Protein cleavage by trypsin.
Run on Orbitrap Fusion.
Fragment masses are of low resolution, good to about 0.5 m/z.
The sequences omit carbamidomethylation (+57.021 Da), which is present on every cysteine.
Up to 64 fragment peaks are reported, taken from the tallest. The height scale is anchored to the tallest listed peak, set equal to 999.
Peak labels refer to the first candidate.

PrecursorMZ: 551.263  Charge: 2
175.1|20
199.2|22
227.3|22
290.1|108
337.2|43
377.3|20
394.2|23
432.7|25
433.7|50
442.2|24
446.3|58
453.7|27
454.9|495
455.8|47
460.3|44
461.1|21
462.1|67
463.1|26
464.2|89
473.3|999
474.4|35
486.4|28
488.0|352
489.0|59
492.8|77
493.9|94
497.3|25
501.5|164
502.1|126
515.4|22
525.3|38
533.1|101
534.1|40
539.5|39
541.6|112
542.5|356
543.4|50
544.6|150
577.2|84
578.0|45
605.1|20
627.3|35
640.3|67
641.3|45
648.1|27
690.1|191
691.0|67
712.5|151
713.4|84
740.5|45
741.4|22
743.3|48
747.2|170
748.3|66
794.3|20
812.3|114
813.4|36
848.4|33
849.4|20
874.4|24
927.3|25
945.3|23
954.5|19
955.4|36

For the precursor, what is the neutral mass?
The calculation (m/z − 1.00728) × 2 returns 1100.511 Da.

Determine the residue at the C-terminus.
R (arginine).

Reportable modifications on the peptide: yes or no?
Nope.

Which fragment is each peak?
175.1 [y1]; 290.1 [y2]; 462.1 [y4]; 577.2 [y5]; 690.1 [y6]; 747.2 [y7]; 848.4 [y8]; 945.3 [y9]; 473.3 [y9^2]; 501.5 [y10^2]; 525.3 [b6]; 640.3 [b7]; 812.3 [b9]; 927.3 [b10]; 464.2 [y9-H2O^2]; 337.2 [b4-H2O]; 394.2 [b5-H2O]; 794.3 [b9-H2O]; 497.3 [a6]; 542.5 [precursor-H2O^2]; 463.1 [y4 iso1]; 691.0 [y6 iso1]; 748.3 [y7 iso1]; 813.4 [b9 iso1]; 849.4 [y8 iso1]

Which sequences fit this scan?
VGPTGLDGDDR (very strong, 99%)

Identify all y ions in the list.
y1, y2, y4, y5, y6, y7, y8, y9 and y10.

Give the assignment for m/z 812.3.
The signal at m/z 812.3 corresponds to b9, namely the first 9 residues (VGPTGLDGD), charge 1+.

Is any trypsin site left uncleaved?
Zero.

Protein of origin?
Subtilisin-like protease SBT1.7 (KP509_16G007400, A0A8T2SYH5), residues 534 to 544.